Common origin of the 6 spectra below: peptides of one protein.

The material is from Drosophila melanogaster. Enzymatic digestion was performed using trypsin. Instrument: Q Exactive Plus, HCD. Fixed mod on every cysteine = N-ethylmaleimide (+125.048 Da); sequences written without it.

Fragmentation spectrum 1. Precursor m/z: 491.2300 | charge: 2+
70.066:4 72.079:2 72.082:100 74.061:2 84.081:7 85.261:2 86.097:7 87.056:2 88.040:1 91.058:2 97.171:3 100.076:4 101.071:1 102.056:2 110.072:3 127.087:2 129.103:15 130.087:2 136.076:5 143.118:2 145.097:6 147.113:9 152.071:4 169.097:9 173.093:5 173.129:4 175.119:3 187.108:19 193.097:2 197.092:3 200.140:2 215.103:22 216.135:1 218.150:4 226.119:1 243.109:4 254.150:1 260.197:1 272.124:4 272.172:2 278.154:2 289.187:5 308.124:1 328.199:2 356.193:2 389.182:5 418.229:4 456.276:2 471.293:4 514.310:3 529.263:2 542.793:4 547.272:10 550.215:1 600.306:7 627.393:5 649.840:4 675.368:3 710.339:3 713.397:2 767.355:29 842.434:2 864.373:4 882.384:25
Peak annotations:
- y1 +K, 147.113
- y2 +A, 218.150
- y3 +A, 289.187
- y4 +E, 418.229
- y5 +E, 547.272
- y6 +Y, 710.339
- y7 +G, 767.355
- y8 +D, 882.384
- b2 +VD, 215.103
- b3 +G, 272.124
- y1-18, 129.103
- y1-17, 130.087
- y2-18, 200.140
- y5-18, 529.263
- y8-18, 864.373
- b2-18, 197.092
- a2, 187.108
- immonium V, 72.082
- immonium K-17, 84.081
- immonium D, 88.040
- immonium E, 102.056
- immonium Y, 136.076
Proposed sequence: VDGYEEAAK
P(correct): 0.99

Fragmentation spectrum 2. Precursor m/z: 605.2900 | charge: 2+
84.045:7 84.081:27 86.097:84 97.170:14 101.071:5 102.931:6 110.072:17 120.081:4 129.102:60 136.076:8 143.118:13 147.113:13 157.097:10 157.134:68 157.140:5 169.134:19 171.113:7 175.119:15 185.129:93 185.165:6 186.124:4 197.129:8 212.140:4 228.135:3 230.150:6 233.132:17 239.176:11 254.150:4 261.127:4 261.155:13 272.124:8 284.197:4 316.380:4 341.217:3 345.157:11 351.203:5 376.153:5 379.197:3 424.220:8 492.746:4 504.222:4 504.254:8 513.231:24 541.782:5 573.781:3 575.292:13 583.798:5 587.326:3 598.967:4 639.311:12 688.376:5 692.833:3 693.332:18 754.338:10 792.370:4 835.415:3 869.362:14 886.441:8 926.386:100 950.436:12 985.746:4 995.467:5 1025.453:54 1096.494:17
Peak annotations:
- y1 +K, 147.113
- y2 +N, 261.155
- y3 +Y, 424.220
- y5 +SQ, 639.311
- y6 +D, 754.338
- y7 +D, 869.362
- y8 +G, 926.386
- y9 +V, 1025.453
- y9(2+), 513.231
- y10 +A, 1096.494
- b2 +LA, 185.129
- b3 +V, 284.197
- b4 +G, 341.217
- y1-18, 129.102
- y9-18(2+), 504.222
- a2, 157.134
- int AV-28, 143.118
- int VG, 157.097
- int AV, 171.113
- int AVG, 228.135
- int VGD, 272.124
- immonium Q-17, 84.045
- immonium K-17, 84.081
- immonium L/I, 86.097
- immonium Q, 101.071
- immonium Y, 136.076
Proposed sequence: LAVGDDSQYNK
P(correct): 0.99
Further peaks fit a co-eluting peptide: M[+15.9949]IDM[+15.9949]LAANSGR, charge 2, m/z 605.78; its peaks: y1 175.119, b2 261.127, b3 376.153, y5 504.254, y6 575.292, y7 688.376, y8 835.415, y9 950.436

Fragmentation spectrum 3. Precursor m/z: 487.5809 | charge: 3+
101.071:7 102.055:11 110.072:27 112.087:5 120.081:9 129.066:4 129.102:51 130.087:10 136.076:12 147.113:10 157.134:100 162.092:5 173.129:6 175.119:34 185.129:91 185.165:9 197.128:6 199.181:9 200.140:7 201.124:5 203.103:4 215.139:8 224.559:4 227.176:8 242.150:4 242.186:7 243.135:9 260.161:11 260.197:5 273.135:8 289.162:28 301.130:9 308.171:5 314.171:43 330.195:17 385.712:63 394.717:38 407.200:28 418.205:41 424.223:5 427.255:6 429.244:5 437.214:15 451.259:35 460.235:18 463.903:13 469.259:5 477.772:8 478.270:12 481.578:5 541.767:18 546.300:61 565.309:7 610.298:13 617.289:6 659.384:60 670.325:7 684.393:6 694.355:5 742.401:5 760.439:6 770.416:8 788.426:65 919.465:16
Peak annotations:
- y1 +R, 175.119
- y3 +FD, 437.214
- y4 +K, 565.309
- y5 +E, 694.355
- y7 +PQ, 919.465
- y7(2+), 460.235
- y8(2+) +Y, 541.767
- y9(2+) +H, 610.298
- y9(3+), 407.200
- y11(3+) +GI, 463.903
- b2 +AG, 129.066
- b3 +I, 242.150
- a2, 101.071
- p-18(3+), 481.578
- immonium E, 102.055
- immonium H, 110.072
- immonium R-17, 112.087
- immonium F, 120.081
- immonium Y, 136.076
Proposed sequence: AGIHYPQEKFDR
P(correct): 0.99

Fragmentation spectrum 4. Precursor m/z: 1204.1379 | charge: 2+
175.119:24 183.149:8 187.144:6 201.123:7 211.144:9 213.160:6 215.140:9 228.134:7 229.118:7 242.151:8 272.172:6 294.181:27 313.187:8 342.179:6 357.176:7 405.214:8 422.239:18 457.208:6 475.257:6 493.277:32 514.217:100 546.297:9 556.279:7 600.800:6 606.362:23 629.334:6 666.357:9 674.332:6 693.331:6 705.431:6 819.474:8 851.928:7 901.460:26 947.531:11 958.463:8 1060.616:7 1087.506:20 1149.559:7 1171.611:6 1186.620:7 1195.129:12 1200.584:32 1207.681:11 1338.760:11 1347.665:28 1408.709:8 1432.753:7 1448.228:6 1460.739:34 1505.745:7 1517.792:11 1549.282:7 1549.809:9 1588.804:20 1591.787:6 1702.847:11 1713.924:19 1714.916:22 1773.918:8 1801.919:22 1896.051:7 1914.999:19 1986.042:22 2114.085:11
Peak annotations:
- y2 +FK, 294.181
- y3 +Q, 422.239
- y4 +A, 493.277
- y5 +L, 606.362
- y6 +V, 705.431
- y7 +N, 819.474
- y8 +Q, 947.531
- y9 +I, 1060.616
- y10 +F, 1207.681
- b6, 666.357
- b8 +YE, 958.463
- b9 +E, 1087.506
- b10 +I, 1200.584
- b10(2+), 600.800
- b11 +F, 1347.665
- b11(2+), 674.332
- b12 +I, 1460.739
- b13 +Q, 1588.804
- b14 +N, 1702.847
- b14(2+), 851.928
- b15 +V, 1801.919
- b15(2+), 901.460
- b16 +L, 1914.999
- b17 +A, 1986.042
- b18 +Q, 2114.085
- y3-17, 405.214
- a12, 1432.753
- a15, 1773.918
- p-18(2+), 1195.129
- int VL, 213.160
- int IQ, 242.151
- int LAQ, 313.187
- int QNV, 342.179
Proposed sequence: [-17.0265]-QAVLRDYEEIFIQNVLAQFK
P(correct): 0.99

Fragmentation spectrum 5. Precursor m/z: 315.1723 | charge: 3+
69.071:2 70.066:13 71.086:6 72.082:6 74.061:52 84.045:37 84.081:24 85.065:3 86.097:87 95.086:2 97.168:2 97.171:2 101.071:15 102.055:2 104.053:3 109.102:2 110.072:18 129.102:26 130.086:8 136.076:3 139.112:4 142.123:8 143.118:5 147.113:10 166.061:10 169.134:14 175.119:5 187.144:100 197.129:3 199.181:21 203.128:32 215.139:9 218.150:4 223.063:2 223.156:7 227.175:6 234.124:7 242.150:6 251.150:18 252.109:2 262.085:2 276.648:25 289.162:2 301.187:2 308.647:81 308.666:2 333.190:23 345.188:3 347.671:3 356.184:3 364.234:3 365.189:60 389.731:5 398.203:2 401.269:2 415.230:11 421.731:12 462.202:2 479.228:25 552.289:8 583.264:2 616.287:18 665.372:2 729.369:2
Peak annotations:
- y1 +K, 147.113
- y1(2+), 74.061
- y2 +A, 218.150
- y3 +M[+15.9949], 365.189
- y4 +N, 479.228
- y5 +H, 616.287
- y5(2+), 308.647
- y6 +L, 729.369
- y7(2+) +I, 421.731
- b2 +TI, 215.139
- y1-18, 129.102
- y1-17, 130.086
- y3-64, 301.187
- y4-64, 415.230
- y4-17, 462.202
- y5-64, 552.289
- y5-64(2+), 276.648
- y6-64, 665.372
- y7-64(2+), 389.731
- b2-18, 197.129
- a2, 187.144
- int IL-28, 199.181
- int LH-28, 223.156
- int IL, 227.175
- int LH, 251.150
- int HN, 252.109
- int NM[+15.9949], 262.085
- int ILH, 364.234
- immonium K-17, 84.081
- immonium L/I, 86.097
- immonium M, 104.053
- immonium H, 110.072
Proposed sequence: TILHNM[+15.9949]AK
P(correct): 0.99

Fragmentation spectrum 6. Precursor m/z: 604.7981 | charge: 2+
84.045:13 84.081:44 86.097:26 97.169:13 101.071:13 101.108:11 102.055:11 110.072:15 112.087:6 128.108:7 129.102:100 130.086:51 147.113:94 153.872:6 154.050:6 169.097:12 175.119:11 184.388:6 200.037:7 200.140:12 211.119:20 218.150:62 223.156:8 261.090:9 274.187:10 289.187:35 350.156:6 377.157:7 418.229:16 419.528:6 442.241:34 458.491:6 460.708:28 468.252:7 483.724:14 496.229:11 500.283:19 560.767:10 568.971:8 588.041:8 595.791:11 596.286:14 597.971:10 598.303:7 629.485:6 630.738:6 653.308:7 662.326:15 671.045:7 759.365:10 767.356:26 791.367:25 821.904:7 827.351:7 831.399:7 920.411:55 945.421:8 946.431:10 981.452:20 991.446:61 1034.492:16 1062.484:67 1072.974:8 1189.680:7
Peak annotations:
- y1 +K, 147.113
- y2 +A, 218.150
- y3 +A, 289.187
- y4 +E, 418.229
- y7 +GYE, 767.356
- y9 +VD, 981.452
- b4, 442.241
- b6 +GY, 662.326
- b7 +E, 791.367
- b8 +E, 920.411
- b8(2+), 460.708
- b9 +A, 991.446
- b9(2+), 496.229
- b10 +A, 1062.484
- y1-18, 129.102
- y1-17, 130.086
- y2-18, 200.140
- y10-17(2+), 560.767
- b2-17, 211.119
- a10, 1034.492
- p-18(2+), 595.791
- p-17(2+), 596.286
- immonium E-18, 84.045
- immonium K-17, 84.081
- immonium K, 101.108
- immonium E, 102.055
- immonium R-17, 112.087
Proposed sequence: ARVDGYEEAAK
P(correct): 0.99

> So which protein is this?
Protein mini spindles (msps, Q9VEZ3).